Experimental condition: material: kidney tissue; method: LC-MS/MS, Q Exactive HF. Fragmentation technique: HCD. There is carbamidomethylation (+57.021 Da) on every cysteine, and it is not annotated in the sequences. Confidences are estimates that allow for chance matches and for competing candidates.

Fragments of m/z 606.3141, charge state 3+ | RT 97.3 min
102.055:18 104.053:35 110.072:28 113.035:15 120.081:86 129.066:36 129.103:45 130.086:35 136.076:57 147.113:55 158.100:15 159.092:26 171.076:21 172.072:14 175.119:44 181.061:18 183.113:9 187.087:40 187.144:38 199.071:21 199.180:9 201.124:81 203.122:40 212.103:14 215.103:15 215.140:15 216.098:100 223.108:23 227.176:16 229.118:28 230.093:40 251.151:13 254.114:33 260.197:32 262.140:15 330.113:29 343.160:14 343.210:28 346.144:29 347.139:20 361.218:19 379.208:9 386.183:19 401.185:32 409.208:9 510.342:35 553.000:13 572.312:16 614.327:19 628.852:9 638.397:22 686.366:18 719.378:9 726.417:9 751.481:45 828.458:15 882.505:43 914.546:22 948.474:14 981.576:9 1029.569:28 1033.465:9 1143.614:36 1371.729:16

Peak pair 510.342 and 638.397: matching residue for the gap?
Gap of 128.055 observed, consistent with residue mass 128.059 for glutamine (Q).

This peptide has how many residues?
15 residues.

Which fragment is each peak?
147.113: y1 +K, 260.197: y2 +L, 187.144: y3++ +I, 510.342: y4 +H, 638.397: y5 +Q, 751.481: y6 +L, 914.546: y7 +Y, 1029.569: y8 +D, 1143.614: y9 +N, 572.312: y9++, 628.852: y10++ +L, 1371.729: y11 +D, 686.366: y11++, 216.098: b2 +TN, 347.139: b3 +M, 129.103: y1-H2O, 130.086: y1-NH3, 199.071: b2-NH3, 330.113: b3-NH3, 199.180: int. IL-CO, 201.124: int. DL-CO, 215.103: int. VD, 227.176: int. IL, 229.118: int. DL, 251.151: int. HI, 343.160: int. DLN, 346.144: int. MVD, 379.208: int. LQH, 104.053: M immonium, 110.072: H immonium, 136.076: Y immonium

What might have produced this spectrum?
{"TNMVDLNDYLQHILK": "99%"}

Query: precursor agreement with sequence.
The theoretical m/z is 606.3136, which gives an error of +0.9 ppm.

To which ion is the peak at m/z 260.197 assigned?
m/z 260.197: y2, the last 2 residues (LK), charge 1+.

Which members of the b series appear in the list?
b2 and b3.